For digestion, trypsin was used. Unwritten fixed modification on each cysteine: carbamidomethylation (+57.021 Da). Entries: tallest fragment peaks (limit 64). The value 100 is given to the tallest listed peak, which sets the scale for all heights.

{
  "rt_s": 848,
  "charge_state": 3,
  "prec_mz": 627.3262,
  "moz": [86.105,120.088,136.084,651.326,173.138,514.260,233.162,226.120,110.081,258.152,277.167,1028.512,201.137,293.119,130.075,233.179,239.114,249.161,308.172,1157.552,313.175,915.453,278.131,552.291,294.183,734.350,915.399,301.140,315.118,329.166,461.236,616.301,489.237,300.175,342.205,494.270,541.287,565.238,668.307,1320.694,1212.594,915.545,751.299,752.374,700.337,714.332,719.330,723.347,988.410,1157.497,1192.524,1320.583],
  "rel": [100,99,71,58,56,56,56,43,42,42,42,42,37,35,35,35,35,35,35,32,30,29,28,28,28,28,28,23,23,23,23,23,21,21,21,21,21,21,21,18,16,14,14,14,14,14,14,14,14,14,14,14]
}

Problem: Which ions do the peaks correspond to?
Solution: 233.162 [a2], 294.183 [y2], 342.205 [b3-H2O], 514.260 [y4], 565.238 [internal-YTHY], 651.326 [y5], 734.350 [y6-H2O], 752.374 [y6], 915.453 [y7], 1028.512 [y8], 1157.552 [y9], 1320.583 [y10]

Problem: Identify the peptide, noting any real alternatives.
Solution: LFVSLYEIYTHYGFK
Confidence: 99%
Competing matches: none found

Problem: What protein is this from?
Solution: Glucose-6-phosphate 1-dehydrogenase (zwf, P56110, Helicobacter pylori), residues 20 to 34.

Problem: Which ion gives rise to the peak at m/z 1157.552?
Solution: m/z 1157.552, ion y9, the last 9 residues (EIYTHYGFK), charge 1+.

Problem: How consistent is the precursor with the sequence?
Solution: By calculation the m/z is 627.3258, which means an error of +0.6 ppm.

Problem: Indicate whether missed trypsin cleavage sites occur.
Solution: No missed sites.